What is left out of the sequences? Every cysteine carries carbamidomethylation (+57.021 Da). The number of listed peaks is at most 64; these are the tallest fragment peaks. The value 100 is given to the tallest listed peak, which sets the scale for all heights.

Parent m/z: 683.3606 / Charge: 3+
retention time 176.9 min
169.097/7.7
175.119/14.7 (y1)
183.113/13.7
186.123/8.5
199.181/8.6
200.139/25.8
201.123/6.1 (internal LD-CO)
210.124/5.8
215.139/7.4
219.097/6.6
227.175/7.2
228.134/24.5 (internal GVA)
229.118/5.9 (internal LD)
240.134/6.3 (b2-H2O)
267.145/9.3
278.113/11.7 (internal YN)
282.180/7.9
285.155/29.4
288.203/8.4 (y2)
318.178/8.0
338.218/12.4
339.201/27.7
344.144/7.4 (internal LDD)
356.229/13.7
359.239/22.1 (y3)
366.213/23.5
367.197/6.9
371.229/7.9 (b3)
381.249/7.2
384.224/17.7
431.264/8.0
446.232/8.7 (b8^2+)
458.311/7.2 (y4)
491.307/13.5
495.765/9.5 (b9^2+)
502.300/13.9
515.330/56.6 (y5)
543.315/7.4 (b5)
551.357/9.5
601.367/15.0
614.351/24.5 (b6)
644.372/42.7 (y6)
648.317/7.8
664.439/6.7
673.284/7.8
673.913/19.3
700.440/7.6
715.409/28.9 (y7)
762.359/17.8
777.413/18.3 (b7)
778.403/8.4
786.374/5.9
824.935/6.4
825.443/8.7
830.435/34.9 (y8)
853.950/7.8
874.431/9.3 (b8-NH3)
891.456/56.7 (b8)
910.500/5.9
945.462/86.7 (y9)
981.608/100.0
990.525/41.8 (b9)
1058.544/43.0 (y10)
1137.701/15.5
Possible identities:
1) KEIATAYNVLDDAEGVALR 99%
PTMs: none
Elemental formula: C89H146N24O31
Calculated mass: 2047.0586 Da
Precursor mass error: +0.7 ppm
Intensity explained: 52%
Backbone bonds with an ion: 15 of 18
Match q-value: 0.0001
Measured neutral mass: 2047.060 Da
Order not fixed by the main ion series: K1-I3, A4-T5

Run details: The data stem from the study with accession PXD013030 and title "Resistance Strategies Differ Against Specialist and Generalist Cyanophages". Sample details: organism: Synechococcus; treatment: cyanophage infection. Protease used: trypsin. The instrument in this experiment was Q Exactive; ions were fragmented by HCD.